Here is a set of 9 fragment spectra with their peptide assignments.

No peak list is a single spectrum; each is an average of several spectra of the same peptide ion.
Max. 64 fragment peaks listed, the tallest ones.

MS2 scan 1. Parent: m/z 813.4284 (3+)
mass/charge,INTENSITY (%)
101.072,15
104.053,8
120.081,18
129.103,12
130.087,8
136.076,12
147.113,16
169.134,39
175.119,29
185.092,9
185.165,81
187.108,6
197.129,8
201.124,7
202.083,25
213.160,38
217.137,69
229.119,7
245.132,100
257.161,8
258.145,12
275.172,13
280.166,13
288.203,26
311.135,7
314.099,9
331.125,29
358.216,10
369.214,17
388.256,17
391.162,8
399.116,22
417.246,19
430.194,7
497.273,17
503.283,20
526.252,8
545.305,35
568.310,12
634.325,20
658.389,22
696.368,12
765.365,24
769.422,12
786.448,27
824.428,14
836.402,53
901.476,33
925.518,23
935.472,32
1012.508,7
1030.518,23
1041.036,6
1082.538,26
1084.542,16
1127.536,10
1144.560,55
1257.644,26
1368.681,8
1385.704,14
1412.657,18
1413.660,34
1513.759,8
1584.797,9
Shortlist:
* LMIPSLAQAQQLNEDQIQELR (0.99)
Fragment assignments:
Imm-Q 101.07
Imm-M 104.05
y1 175.12
int. PS 185.09
int. SL 201.12
a2 217.14
b2 245.13
y2 288.20
b3 358.22
int. PSLA 369.21
y3 417.25
int. PSLAQ 497.27
y4 545.31
int. PSLAQA 568.31
y5 658.39
y6-17 769.42
y6 786.45
y7 901.48
b9 925.52
y8-18 1012.51
y8 1030.52
y18^2+ 1041.04
y9-17 1127.54
y9 1144.56
y10 1257.64
y11-17 1368.68
y11 1385.70
y12 1513.76
y13 1584.80

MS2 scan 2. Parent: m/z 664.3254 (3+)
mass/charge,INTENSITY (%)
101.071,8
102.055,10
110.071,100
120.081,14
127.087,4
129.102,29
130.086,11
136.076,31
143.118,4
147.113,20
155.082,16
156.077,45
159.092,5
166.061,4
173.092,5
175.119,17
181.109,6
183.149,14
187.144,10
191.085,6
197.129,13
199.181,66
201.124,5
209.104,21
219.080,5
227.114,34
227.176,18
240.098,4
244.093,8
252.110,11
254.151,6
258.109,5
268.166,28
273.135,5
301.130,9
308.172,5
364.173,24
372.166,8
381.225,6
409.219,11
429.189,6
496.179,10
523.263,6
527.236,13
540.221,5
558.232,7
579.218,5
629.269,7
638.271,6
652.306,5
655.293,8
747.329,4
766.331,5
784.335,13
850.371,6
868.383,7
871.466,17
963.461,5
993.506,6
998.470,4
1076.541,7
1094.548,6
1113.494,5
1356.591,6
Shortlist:
* LLTGIHNEDTIEQYHAH (0.99)
Fragment assignments:
Imm-Q 101.07
Imm-E 102.06
Imm-H 110.07
Imm-Y 136.08
y1 156.08
a2 199.18
y2-18 209.10
y2 227.11
b2 227.18
int. EQ-18 240.10
int. NE 244.09
int. HN 252.11
int. EQ 258.11
int. YH-28 273.14
int. YH 301.13
int. GIH 308.17
y3 364.17
int. YHA 372.17
int. TGIH 409.22
int. QYH 429.19
int. HNED 496.18
y4 527.24
int. EQYH 558.23
y5-17 638.27
y5 655.29
y12^2+ 747.33
y6-18 766.33
y6 784.34
b9 993.51
y8 998.47
b10-18 1076.54
b10 1094.55
y9 1113.49
y11 1356.59

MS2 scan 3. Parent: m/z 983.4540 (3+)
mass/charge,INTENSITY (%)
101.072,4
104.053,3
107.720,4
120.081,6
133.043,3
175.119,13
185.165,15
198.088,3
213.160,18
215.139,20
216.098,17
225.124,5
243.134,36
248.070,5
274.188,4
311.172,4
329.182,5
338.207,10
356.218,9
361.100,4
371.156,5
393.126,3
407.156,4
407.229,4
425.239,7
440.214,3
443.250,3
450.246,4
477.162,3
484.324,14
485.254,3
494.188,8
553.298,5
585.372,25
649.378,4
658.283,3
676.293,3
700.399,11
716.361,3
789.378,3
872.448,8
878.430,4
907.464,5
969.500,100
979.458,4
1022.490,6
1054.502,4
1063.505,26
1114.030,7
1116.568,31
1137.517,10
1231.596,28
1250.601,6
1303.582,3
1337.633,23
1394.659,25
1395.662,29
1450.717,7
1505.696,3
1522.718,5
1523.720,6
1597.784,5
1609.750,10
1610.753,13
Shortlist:
* LVMSC[+57.0215]MTPASDGTFISIDDEEAKQFR (0.99)
Fragment assignments:
Imm-Q 101.07
Imm-M 104.05
Imm-F 120.08
Imm-C(cam) 133.04
y1 175.12
a2 185.17
b2 213.16
int. EAK-18 311.17
int. EAK 329.18
int. PASD 371.16
int. C[+57.0215]MT 393.13
y3 450.25
y5 649.38
y15^2+ 878.43
y7 907.46
y17^2+ 979.46
y8 1022.49
y19-18^2+ 1054.50
y19^2+ 1063.51
y20^2+ 1114.03
y9 1137.52
y10 1250.60
y11 1337.63
y12 1450.72
y13 1597.78

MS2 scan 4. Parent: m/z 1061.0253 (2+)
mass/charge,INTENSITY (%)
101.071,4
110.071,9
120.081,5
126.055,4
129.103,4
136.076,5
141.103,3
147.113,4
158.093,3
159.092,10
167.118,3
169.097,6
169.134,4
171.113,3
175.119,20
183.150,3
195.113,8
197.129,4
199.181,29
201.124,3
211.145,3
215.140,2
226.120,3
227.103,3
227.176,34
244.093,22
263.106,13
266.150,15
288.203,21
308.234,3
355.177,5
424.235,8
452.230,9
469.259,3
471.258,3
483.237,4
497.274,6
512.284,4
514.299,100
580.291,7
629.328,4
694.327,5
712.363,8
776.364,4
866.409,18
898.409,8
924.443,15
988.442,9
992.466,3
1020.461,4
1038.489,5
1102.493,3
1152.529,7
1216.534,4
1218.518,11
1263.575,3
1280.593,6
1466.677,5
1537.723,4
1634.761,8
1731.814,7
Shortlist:
* LLVPPAWQNNPDM[+15.9949]DPELR (0.99)
Fragment assignments:
Imm-Q 101.07
int. PA-28 141.10
y1-17 158.09
Imm-W 159.09
int. PP-28 167.12
int. PA 169.10
int. VP-28 169.13
y1 175.12
int. PP 195.11
int. VP 197.13
a2 199.18
int. PE 227.10
b2 227.18
int. PPA 266.15
y2 288.20
b3-18 308.23
int. PAW 355.18
int. PPAW 452.23
int. PAWQ 483.24
y4-17 497.27
y4 514.30
int. PPAWQ 580.29
y5 629.33
int. PPAWQN 694.33
y6-64 712.36
y6 776.36
y15-64^2+ 866.41
y15^2+ 898.41
y8-64 924.44
y8 988.44
y9-64 1038.49
y9 1102.49
y10-64 1152.53
y10 1216.53
y11-64 1280.59
y12-64 1466.68
y13-64 1537.72
y14-64 1634.76
y15-64 1731.81

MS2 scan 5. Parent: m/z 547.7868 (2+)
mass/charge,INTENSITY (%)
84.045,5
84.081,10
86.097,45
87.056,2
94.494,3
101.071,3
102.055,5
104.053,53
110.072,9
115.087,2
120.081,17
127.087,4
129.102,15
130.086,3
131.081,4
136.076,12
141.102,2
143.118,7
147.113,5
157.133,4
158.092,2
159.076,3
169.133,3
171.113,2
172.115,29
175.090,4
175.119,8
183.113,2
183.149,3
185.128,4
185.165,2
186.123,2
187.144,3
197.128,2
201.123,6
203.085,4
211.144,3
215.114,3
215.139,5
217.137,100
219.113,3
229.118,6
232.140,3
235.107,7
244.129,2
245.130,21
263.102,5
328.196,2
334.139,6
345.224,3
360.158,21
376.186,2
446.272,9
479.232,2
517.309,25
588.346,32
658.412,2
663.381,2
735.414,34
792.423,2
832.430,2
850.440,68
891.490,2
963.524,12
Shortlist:
* MLDFAATLRG (0.99)
Fragment assignments:
Imm-L/I 86.10
Imm-M 104.05
Imm-F 120.08
int. TL-28 187.14
int. TL-18 197.13
int. LD-28 201.12
y2-17 215.11
int. TL 215.14
a2 217.14
int. FA 219.11
int. LD 229.12
y2 232.14
int. DF-28 235.11
int. AAT 244.13
b2 245.13
int. DF 263.10
y3-17 328.20
int. DFA 334.14
y3 345.22
b3 360.16
int. LDF 376.19
y4 446.27
y5 517.31
y6 588.35
y7 735.41
y8-18 832.43
y8 850.44
y9 963.52

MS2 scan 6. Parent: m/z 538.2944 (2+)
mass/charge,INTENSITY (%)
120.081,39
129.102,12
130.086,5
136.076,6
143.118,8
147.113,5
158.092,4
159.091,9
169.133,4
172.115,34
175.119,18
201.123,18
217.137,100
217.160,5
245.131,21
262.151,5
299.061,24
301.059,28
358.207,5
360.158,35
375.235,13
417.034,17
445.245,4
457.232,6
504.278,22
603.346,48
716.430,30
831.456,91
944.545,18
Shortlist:
* MLDIVELSR (0.99)
Fragment assignments:
y1-17 158.09
y1 175.12
int. LS 201.12
a2 217.14
b2 245.13
y2 262.15
y3-17 358.21
b3 360.16
y3 375.24
int. DIVE 457.23
y4 504.28
y5 603.35
y6 716.43
y7 831.46
y8 944.55

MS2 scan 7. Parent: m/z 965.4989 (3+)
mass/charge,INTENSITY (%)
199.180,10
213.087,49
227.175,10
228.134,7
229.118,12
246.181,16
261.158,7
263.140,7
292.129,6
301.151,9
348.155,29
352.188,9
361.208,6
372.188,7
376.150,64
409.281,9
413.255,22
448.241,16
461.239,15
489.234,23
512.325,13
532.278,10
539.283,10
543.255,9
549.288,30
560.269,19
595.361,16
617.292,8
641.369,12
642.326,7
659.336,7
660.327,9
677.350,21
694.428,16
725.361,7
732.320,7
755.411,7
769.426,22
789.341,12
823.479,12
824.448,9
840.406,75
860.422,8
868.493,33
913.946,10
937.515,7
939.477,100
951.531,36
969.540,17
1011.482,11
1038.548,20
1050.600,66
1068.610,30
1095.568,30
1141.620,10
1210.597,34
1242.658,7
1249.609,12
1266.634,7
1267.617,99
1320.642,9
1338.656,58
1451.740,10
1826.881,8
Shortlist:
* LLWVEQVTVPDYLAGN[+0.9840]GVVYQTSDVK (0.99)
Fragment assignments:
a2 199.18
int. PD 213.09
b2 227.18
int. QV 228.13
int. VE 229.12
y2 246.18
int. VY 263.14
int. YQ 292.13
y3 361.21
int. PDY 376.15
b3 413.26
y4 448.24
y8-18^2+ 461.24
int. PDYL 489.23
b4 512.33
y10-18^2+ 539.28
int. WVEQ 543.26
y5 549.29
int. PDYLA 560.27
int. PDYLAG 617.29
b5 641.37
y6-18 659.34
y6 677.35
b6 769.43
y7 840.41
b7 868.49
y17^2+ 913.95
y8 939.48
b8-18 951.53
b8 969.54
y9 1038.55
b9-18 1050.60
b9 1068.61
y10 1095.57
y11 1210.60
y12-18 1249.61
y12 1267.62
y13-18 1320.64
y13 1338.66
y14 1451.74
y17 1826.88

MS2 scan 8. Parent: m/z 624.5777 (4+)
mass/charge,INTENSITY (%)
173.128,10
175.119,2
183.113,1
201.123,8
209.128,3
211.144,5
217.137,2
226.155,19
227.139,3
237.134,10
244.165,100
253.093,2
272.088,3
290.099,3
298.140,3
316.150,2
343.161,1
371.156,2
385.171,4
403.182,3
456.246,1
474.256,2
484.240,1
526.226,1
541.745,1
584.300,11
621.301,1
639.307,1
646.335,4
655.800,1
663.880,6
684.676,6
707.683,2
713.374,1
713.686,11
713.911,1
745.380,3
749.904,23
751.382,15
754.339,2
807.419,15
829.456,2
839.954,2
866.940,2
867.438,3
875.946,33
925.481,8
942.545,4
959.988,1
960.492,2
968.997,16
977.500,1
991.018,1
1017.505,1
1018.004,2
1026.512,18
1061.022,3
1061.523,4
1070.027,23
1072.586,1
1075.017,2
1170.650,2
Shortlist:
* LSDSVHDGDRVEIYRPLIADPK (0.90)
Fragment assignments:
a2 173.13
b2-18 183.11
b2 201.12
y2-18 226.16
y2-17 227.14
y2 244.17
int. SDS-18 272.09
int. SDS 290.10
b3-18 298.14
b3 316.15
b4-18 385.17
b4 403.18
b5-18 484.24
b10^2+ 541.75
b6-18 621.30
b6 639.31
b12^2+ 655.80
b20^3+ 751.38
b7 754.34

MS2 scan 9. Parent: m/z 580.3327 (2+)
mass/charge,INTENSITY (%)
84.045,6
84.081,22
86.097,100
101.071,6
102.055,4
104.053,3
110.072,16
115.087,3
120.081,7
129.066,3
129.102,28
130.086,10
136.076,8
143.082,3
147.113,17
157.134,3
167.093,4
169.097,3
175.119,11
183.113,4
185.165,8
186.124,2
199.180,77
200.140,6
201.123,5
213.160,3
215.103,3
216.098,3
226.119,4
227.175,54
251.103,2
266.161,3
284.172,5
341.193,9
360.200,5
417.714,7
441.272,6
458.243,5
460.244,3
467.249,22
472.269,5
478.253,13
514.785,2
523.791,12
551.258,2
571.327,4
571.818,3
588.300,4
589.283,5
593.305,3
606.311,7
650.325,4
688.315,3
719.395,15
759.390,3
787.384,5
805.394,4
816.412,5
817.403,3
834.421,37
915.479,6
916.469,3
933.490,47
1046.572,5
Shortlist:
* LLVDIQHGHK (0.99)
Fragment assignments:
Imm-Q-17 84.05
Imm-K-17 84.08
Imm-L/I 86.10
Imm-Q 101.07
Imm-H 110.07
y1-18 129.10
y1-17 130.09
y1 147.11
int. LV-28 185.17
a2 199.18
int. LV 213.16
int. VD 215.10
b2 227.18
y2-18 266.16
y2 284.17
y3 341.19
y6^2+ 360.20
y7^2+ 417.71
b4 441.27
y8-18^2+ 458.24
y4-18 460.24
y8^2+ 467.25
y4 478.25
y9-18^2+ 514.79
y9^2+ 523.79
prec-18^2+ 571.33
prec-17^2+ 571.82
y5-17 589.28
y5 606.31
y6 719.40
y7-18 816.41
y7-17 817.40
y7 834.42
y8-18 915.48
y8-17 916.47
y8 933.49
y9 1046.57

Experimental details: The sample was taken from Escherichia coli. Fragmentation was done with HCD.